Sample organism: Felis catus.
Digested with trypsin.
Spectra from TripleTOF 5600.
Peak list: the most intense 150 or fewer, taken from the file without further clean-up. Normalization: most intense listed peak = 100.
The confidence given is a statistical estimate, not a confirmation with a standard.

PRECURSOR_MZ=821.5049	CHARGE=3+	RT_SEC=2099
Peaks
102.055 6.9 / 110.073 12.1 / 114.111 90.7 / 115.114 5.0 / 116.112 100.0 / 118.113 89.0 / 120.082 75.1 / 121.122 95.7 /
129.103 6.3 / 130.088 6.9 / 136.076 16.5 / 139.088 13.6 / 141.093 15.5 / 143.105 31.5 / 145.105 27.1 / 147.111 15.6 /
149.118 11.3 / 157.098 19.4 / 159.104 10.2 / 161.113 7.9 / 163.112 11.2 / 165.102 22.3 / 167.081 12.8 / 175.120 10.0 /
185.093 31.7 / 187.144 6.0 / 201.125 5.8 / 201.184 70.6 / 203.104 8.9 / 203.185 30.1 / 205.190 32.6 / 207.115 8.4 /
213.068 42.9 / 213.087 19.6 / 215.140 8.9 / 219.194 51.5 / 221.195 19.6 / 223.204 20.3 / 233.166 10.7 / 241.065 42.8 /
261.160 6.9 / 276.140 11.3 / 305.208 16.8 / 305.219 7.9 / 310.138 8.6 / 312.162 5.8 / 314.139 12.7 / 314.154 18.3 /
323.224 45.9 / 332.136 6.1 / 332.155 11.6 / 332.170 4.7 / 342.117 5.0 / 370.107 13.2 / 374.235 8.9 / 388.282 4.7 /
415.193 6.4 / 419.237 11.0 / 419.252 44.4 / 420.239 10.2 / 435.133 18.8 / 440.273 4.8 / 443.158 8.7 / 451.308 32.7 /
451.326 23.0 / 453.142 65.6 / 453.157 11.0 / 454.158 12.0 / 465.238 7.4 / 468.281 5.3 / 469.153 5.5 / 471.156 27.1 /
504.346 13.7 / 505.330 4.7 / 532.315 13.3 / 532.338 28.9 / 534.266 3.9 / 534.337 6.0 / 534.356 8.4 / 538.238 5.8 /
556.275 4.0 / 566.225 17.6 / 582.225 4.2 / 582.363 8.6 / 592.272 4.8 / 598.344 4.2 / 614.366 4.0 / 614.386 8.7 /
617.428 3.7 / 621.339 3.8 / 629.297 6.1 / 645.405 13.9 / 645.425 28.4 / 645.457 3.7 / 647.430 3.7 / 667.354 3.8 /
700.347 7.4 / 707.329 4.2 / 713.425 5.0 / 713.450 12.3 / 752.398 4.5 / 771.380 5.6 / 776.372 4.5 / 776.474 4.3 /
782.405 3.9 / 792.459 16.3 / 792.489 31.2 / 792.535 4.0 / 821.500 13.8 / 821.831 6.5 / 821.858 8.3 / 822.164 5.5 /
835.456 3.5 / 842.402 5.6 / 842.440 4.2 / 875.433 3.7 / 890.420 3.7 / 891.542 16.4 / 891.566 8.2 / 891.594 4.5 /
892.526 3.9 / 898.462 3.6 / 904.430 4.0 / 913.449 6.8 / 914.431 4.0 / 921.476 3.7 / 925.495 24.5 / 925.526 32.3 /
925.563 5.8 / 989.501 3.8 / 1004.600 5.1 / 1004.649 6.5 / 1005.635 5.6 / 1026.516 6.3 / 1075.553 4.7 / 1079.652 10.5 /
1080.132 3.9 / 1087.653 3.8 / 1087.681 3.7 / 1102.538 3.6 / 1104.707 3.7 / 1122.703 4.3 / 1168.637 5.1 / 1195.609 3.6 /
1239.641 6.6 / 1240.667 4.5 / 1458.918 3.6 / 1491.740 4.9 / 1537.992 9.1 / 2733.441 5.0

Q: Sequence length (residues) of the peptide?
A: 13 amino acid residues.

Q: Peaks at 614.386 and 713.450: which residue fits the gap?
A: A gap of 99.064 fits valine (V), residue mass 99.068.

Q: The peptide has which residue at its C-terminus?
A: That is lysine (K).

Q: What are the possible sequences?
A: (+304.21)-NILFVITK(+304.21)PDVYK(+304.21) 99%

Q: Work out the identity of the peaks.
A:
116.11,reporter ion
121.12,reporter ion
114.11,reporter ion
118.11,reporter ion
419.25,b1+
925.53,y5+
792.49,b4+
532.34,b2+
645.43,b3+
451.33,y1+
136.08,Y immonium
504.35,a2+
713.45,y3+
1537.99,b8+
614.39,y2+
891.57,b5+
1004.65,b6+
115.11,reporter ion
1087.68,b7-H2O+
617.43,a3+

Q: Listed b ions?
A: b1, b2, b3, b4, b5, b6 and b8.

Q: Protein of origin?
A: NAC-A/B domain-containing protein (NACA, A0ABI7X7B7), residues 181 to 193.

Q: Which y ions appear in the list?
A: y1, y2, y3 and y5.